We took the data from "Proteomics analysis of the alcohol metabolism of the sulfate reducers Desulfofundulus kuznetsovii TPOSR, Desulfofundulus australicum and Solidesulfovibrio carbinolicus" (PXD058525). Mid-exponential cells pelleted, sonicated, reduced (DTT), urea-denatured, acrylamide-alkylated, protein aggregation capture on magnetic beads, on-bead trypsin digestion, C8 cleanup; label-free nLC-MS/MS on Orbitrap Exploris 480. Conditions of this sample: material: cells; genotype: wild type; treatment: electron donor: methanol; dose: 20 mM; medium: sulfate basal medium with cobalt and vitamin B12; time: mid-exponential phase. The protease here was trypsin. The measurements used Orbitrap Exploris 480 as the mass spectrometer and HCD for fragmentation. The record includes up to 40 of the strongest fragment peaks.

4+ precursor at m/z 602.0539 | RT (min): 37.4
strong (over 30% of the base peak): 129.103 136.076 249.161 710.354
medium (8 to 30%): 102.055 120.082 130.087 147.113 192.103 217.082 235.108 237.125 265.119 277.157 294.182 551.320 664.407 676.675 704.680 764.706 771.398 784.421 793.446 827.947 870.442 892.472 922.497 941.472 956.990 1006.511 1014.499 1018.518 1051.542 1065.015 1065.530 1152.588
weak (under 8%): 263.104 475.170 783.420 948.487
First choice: IYTDEELKNFTEEELKEFK, probability 99%
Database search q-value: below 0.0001; Source protein: Dissimilatory sulfite reductase alpha subunit (SAMN02745219_00872, A0A1M6D9M2); Protein positions: 18-36
Fragment matches: {"E immonium": 102.055, "F immonium": 120.082, "y1-H2O": 129.103, "y1-NH3": 130.087, "Y immonium": 136.076, "y1": 147.113, "internal TD": 217.082, "internal YT-CO": 237.125, "a2": 249.161, "internal YT": 265.119, "b2": 277.157, "y2": 294.182, "internal TDEE": 475.170, "y4": 551.320, "y5": 664.407, "y16^3": 676.675, "b17^3": 704.680, "y17^3": 710.354, "y18^3": 764.706, "y12^2": 771.398, "y6": 793.446, "y13^2": 827.947, "y14^2": 892.472, "y7": 922.497, "y15-NH3^2": 948.487, "y15^2": 956.990, "y16^2": 1014.499, "y8": 1051.542, "y17^2": 1065.015, "y9": 1152.588}